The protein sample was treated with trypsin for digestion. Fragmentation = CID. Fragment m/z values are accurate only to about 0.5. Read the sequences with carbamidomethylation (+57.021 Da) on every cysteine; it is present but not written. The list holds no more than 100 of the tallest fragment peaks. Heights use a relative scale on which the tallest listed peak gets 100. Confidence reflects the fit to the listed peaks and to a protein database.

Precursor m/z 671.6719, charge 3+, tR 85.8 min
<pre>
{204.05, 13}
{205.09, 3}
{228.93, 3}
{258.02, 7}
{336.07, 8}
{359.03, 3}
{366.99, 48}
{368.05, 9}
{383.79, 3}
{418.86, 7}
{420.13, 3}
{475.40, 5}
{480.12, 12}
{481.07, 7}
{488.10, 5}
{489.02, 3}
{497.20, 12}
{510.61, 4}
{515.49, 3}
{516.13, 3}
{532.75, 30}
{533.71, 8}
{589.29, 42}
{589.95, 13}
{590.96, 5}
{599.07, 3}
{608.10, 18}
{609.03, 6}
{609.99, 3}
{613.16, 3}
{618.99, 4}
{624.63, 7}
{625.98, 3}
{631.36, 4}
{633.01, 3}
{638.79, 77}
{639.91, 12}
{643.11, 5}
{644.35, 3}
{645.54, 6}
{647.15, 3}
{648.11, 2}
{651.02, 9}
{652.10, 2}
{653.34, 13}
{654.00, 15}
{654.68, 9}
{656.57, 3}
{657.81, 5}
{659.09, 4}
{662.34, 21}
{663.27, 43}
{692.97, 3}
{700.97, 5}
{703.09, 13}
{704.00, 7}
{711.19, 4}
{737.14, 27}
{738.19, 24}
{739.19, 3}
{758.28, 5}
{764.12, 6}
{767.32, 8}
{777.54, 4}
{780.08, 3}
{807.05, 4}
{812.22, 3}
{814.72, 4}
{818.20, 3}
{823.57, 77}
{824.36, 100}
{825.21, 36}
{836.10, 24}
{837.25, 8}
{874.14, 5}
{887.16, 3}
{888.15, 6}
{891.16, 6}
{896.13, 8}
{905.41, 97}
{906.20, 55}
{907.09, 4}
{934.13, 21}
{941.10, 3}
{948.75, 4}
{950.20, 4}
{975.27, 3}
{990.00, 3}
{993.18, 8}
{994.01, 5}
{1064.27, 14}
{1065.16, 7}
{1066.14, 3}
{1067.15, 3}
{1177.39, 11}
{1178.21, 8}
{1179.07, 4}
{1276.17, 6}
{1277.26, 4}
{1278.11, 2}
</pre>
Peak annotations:
* 824.36 = b_16^2+
* 905.41 = b_17^2+
* 638.79 = b_13^2+
* 366.99 = y_3
* 589.29 = b_12^2+
* 532.75 = b_11^2+
* 737.14 = y_6
* 836.10 = y_7
* 934.13 = b_18^2+
* 608.10 = y_5
* 1064.27 = b_11
* 204.05 = y_2
* 703.09 = b_14^2+
* 497.20 = b_10^2+
* 480.12 = y_4
* 1177.39 = b_12
* 368.05 = y_3 13C
* 837.25 = y_7 13C
* 767.32 = b_15^2+
* 1178.21 = b_12 13C
* 993.18 = b_10
* 1065.16 = b_11 13C
* 609.03 = y_5 13C
* 994.01 = b_10 13C
* 510.61 = y_9^2+
Match: GPGTAMEYSVALVEQLYGK - probable, 90%
Monoisotopic mass: 2011.9925 Da
Precursor mass error: +0.7 ppm
Explained intensity: 51%
Measured neutral mass: 2011.994 Da
Residues the ladder does not order: G1-V10